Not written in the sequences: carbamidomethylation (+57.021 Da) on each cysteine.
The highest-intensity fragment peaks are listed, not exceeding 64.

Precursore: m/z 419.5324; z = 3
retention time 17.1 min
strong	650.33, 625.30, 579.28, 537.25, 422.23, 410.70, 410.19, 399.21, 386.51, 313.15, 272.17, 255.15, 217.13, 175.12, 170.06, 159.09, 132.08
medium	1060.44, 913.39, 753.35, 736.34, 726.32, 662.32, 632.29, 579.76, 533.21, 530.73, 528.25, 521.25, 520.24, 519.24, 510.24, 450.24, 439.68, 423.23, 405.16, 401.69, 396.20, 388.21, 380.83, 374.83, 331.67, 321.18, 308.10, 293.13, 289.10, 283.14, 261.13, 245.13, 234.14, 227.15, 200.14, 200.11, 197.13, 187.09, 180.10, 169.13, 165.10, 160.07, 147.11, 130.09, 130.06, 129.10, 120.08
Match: VPFCQPESHR (confidence 99%)
PTMs: only the fixed ones; Elemental formula: C54H81N17O16S; Theoretical neutral mass: 1255.5768 Da; Precursor error: -1.1 ppm; Matched intensity: 27%; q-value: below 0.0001; Source protein: WDHD1/CFT4 second beta-propeller domain-containing protein (ctf-4, Q19520); Protein positions: 763-772; Order not fixed by the main ion series: S8-H9
Identified fragments:
625.30  y5
399.21  y3
386.51  y9(3+)
175.12  y1
313.15  y5(2+)
120.08  imm F
533.21  int. PFCQ
197.13  b2
913.39  y7
753.35  y6
528.25  y4
405.16  int. PFC
632.29  b5
530.73  y8(2+)
736.34  y6-NH3
169.13  a2
510.24  y4-H2O
1060.44  y8
200.11  y3(2+)

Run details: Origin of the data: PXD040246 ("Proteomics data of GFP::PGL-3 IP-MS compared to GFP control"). The origin of the sample is Caenorhabditis elegans. The digestion used trypsin. Fragmentation was carried out by HCD, with Orbitrap Exploris 480 as the instrument.